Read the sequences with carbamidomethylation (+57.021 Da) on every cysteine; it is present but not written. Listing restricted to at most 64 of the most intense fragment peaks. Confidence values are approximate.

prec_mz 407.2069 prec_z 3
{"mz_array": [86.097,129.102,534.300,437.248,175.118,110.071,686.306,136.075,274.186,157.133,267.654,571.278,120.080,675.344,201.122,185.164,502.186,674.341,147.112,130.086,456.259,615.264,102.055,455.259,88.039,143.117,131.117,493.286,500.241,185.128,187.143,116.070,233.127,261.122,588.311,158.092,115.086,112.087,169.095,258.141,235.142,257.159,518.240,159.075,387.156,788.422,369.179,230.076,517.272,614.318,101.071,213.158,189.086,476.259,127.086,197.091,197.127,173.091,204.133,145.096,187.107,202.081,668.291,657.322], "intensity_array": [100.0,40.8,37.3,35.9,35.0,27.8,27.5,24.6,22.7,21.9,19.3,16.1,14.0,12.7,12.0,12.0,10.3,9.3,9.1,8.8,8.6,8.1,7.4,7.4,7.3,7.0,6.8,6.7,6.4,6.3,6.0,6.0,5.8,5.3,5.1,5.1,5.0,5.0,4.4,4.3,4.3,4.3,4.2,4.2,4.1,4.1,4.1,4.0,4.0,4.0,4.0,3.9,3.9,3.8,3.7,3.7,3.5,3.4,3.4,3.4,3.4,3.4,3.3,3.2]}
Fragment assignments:
  175.12 y1
  274.19 y2
  437.25 y3
  534.30 y4
  267.65 y4^2+
  518.24 y8^2+
  185.13 b2
  571.28 b5
  686.31 b6
  158.09 y1-NH3
  257.16 y2-NH3
  517.27 y4-NH3
  668.29 b6-H2O
  157.13 a2
  233.13 int(PY-CO)
  261.12 int(PY)
  387.16 int(RDD)
  500.24 int(LRDD)
  502.19 int(RDDD)
  86.10 imm L/I
  88.04 imm D
  112.09 imm R-NH3
  136.08 imm Y
Putative IDs:
1. ALRDDDPYVR [99%]
Calculated monoisotopic mass: 1218.5993 Da; Precursor mass error: -0.4 ppm; Matched intensity: 58%; Cleavages seen: 6 of 9; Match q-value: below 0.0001; Protein match: Beta-adaptin appendage C-terminal subdomain domain-containing protein (PtAP1/2beta, B7S4C6); Species: Phaeodactylum tricornutum; Measured neutral mass: 1218.599 Da; Stretches of unproven order: A1-L2, R3-D5

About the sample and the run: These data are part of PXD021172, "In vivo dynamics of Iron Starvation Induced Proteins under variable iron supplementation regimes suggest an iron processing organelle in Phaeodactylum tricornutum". The biological source of the sample is Phaeodactylum tricornutum. Proteins were proteolysed with trypsin. Note that the instrument was Q Exactive Plus.